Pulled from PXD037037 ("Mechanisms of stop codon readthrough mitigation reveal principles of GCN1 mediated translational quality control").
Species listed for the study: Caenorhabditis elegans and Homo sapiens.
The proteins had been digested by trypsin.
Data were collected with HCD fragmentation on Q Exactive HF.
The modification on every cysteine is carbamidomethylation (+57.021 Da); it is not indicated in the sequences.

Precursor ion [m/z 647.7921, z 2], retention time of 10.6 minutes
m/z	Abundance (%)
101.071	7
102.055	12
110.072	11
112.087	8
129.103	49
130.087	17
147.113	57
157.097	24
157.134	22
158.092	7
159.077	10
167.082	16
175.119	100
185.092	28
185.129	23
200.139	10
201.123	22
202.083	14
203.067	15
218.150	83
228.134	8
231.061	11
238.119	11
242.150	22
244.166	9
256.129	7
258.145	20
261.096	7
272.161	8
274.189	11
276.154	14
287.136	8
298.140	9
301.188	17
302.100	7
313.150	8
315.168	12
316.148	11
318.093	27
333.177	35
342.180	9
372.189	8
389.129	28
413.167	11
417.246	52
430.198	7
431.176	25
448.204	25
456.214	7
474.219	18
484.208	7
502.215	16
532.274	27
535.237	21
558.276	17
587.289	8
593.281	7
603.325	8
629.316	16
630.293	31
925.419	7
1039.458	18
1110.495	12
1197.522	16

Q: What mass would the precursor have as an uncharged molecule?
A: Result 1293.570 Da; calc: (m/z − 1.00728) × 2.

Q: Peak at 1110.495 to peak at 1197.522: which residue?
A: Between the peaks lies a gap of 87.027, matching serine (S), for which the residue mass is 87.032.

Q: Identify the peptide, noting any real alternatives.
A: PSAGGGSSTTTDEK
Confidence: confident

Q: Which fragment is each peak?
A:
147.113  y1
129.103  y1-H2O
185.092  b2
157.097  a2
258.145  y2-H2O
1039.458  y11
474.219  y4-H2O
130.087  y1-NH3
1197.522  y13
167.082  b2-H2O
276.154  y2
202.083  int(GGS)
102.055  immonium E
1110.495  y12
238.119  b3-H2O
313.150  b4
228.134  a3
256.129  b3
593.281  y5
925.419  y9